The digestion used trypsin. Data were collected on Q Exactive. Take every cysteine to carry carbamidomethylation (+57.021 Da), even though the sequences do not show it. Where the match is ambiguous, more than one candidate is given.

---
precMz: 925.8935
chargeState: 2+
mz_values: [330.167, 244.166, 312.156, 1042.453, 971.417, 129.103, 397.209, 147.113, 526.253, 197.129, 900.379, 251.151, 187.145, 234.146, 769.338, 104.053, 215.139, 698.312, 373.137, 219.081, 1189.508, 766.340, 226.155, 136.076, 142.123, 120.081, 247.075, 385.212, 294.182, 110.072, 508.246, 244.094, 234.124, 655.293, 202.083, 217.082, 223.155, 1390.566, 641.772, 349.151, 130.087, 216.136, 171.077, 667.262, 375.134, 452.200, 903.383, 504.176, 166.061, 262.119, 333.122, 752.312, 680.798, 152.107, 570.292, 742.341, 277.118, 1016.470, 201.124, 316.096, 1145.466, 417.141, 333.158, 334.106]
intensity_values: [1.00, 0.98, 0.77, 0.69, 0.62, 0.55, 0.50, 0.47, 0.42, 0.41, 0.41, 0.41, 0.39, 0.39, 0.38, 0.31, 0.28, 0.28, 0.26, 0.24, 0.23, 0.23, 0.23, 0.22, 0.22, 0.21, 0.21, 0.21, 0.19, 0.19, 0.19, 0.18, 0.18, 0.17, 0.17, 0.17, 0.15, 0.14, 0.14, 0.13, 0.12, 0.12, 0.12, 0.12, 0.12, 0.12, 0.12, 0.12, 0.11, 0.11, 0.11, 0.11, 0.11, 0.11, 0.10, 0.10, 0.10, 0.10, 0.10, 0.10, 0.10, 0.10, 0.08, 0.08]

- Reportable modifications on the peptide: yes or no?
  No modification to report.

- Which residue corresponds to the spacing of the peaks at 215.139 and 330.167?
  Delta = 115.028; match: aspartate (D) (residue mass 115.027).

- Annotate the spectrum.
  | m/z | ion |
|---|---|
| 104.053 | imm M |
| 120.081 | imm F |
| 129.103 | y1-H2O |
| 130.087 | y1-NH3 |
| 136.076 | imm Y |
| 147.113 | y1 |
| 187.145 | a2 |
| 197.129 | b2-H2O |
| 202.083 | int(SN) |
| 215.139 | b2 |
| 216.136 | y2-H2O |
| 217.082 | int(TD) |
| 219.081 | int(MS) |
| 234.124 | int(NF-CO) |
| 234.146 | y2 |
| 244.094 | int(NE) |
| 247.075 | int(DM) |
| 262.119 | int(NF) |
| 312.156 | b3-H2O |
| 316.096 | int(DMS-H2O) |
| 330.167 | b3 |
| 333.122 | int(MSN) |
| 333.158 | int(NFA) |
| 334.106 | int(DMS) |
| 349.151 | int(SNF) |
| 373.137 | int(NEE) |
| 375.134 | int(MNE) |
| 397.209 | y3 |
| 504.176 | int(MNEE) |
| 508.246 | y4-H2O |
| 526.253 | y4 |
| 655.293 | y5 |
| 752.312 | y6-NH3 |
| 769.338 | y6 |
| 900.379 | y7 |
| 971.417 | y8 |
| 1042.453 | y9 |

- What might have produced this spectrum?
  LTDMSNFAAMNEEYSK, 99%

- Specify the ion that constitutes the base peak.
  The peak at m/z 330.167 belongs to b3, i.e. the first 3 residues (LTD), charge 1+.